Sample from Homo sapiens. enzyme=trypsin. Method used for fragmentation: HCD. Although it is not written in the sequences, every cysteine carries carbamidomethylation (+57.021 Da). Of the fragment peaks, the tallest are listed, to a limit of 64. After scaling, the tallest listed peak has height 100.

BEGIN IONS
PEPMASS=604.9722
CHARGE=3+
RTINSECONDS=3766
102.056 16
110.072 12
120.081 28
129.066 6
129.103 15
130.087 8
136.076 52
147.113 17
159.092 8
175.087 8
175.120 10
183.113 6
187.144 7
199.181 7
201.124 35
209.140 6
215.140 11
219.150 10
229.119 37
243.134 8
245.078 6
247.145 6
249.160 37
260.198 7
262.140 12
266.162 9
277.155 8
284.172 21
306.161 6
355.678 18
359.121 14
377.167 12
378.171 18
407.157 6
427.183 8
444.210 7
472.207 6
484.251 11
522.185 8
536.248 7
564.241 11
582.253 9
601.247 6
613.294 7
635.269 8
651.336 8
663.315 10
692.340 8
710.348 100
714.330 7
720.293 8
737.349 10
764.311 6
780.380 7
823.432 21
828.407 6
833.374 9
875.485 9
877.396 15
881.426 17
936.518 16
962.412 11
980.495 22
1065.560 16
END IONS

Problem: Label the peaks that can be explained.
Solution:
  147.11 y1+
  284.17 y2+
  484.25 y4+
  613.29 y5+
  710.35 y6+
  355.68 y6++
  823.43 y7+
  936.52 y8+
  1065.56 y9+
  277.16 b2+
  635.27 b6+
  877.40 b8+
  129.10 y1-H2O+
  130.09 y1-NH3+
  266.16 y2-H2O+
  692.34 y6-H2O+
  249.16 a2+
  129.07 internal-GA
  201.12 internal-DI-CO
  215.14 internal-IE-CO
  229.12 internal-DI
  243.13 internal-IE
  359.12 internal-GADD
  407.16 internal-YGAD
  427.18 internal-PEAQ[+0.9840]
  564.24 internal-PEAQ[+0.9840]H
  102.06 immonium E
  110.07 immonium H
  136.08 immonium Y

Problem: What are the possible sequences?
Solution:
1) IYGADDIELLPEAQ[+0.9840]HK	near certain

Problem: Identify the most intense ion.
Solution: m/z 710.348 is due to y6+, that is, the last 6 residues (PEAQHK), charge 1+.

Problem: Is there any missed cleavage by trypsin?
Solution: None were missed.

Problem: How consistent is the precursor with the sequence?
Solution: The computed m/z is 604.9720; the error is therefore +0.3 ppm.

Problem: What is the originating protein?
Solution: C-1-tetrahydrofolate synthase, cytoplasmic (MTHFD1, P11586), residues 833 to 848.